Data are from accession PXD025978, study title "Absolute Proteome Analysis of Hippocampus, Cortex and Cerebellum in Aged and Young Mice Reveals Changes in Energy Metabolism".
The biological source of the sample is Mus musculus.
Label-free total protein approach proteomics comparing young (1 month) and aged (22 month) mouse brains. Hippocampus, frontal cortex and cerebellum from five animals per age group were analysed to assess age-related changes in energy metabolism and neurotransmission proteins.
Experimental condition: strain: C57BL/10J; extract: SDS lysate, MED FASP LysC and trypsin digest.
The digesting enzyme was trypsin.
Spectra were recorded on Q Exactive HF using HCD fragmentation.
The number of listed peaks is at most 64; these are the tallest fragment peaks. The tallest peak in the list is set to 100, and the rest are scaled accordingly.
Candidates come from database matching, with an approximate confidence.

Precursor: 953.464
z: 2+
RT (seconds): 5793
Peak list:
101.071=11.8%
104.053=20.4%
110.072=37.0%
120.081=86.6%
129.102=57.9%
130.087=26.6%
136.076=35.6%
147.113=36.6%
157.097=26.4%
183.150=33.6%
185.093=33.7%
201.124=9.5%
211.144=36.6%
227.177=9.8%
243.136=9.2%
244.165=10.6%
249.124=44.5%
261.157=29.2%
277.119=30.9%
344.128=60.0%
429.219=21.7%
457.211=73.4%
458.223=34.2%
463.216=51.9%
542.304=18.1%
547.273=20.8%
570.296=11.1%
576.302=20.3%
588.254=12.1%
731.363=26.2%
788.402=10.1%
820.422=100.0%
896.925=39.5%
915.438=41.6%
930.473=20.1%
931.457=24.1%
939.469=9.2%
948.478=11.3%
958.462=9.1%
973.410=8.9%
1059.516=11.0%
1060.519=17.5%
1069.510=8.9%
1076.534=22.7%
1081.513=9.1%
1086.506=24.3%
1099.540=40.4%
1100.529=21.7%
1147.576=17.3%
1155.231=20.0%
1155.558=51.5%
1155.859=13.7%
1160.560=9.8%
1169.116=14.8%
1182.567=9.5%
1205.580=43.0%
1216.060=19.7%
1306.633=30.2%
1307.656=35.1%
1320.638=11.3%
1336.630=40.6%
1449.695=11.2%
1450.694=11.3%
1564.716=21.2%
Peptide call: IPMDIMEQQPFLSDNK - 0.99
PTMs: none
Calculated mass: 1904.9012 Da
Matched intensity: 58%
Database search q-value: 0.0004
Protein: Electrogenic sodium bicarbonate cotransporter 1 (Slc4a4, O88343)
Neutral mass: 1904.913 Da
Stretches of unproven order: P10-F11, S13-D14
Ions assigned: 101.071 (immonium Q) | 104.053 (immonium M) | 120.081 (immonium F) | 129.102 (y1-H2O) | 130.087 (y1-NH3) | 147.113 (y1) | 183.150 (a2) | 201.124 (int(LS)) | 211.144 (b2) | 261.157 (y2) | 344.128 (int(PMD)) | 429.219 (a4) | 457.211 (b4) | 463.216 (y4) | 542.304 (a5) | 570.296 (b5) | 576.302 (y5) | 588.254 (int(PMDIM)) | 820.422 (y7) | 896.925 (y15++) | 930.473 (y8-H2O) | 931.457 (y8-NH3) | 948.478 (y8) | 1059.516 (y9-NH3) | 1076.534 (y9) | 1086.506 (b9) | 1205.580 (y10) | 1336.630 (y11) | 1449.695 (y12) | 1450.694 (y12 isotope) | 1564.716 (y13)